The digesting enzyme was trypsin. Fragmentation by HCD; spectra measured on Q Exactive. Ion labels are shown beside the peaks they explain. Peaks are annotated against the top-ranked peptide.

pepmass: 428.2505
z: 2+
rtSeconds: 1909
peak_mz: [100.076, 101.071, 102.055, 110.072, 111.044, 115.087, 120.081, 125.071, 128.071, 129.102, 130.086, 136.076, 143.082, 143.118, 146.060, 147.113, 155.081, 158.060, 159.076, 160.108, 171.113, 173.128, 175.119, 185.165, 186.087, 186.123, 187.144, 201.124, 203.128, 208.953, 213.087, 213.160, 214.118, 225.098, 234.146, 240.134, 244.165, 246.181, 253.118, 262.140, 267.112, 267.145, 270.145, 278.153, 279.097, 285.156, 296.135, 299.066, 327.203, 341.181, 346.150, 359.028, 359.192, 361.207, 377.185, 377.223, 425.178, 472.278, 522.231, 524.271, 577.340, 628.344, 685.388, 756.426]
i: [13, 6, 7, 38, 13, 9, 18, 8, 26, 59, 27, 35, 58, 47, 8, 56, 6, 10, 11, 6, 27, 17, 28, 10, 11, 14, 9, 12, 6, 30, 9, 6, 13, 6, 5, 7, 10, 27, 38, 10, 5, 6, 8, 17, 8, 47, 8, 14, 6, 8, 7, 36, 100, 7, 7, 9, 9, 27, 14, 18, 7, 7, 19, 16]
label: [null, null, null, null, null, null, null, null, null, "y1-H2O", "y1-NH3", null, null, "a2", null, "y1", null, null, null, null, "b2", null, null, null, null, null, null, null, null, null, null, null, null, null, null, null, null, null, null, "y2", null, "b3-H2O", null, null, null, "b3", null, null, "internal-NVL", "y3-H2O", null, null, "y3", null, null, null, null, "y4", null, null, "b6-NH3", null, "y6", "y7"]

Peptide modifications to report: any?
None to report.

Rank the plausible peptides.
VANVLPDK
Match probability: 0.99
Other possibilities: none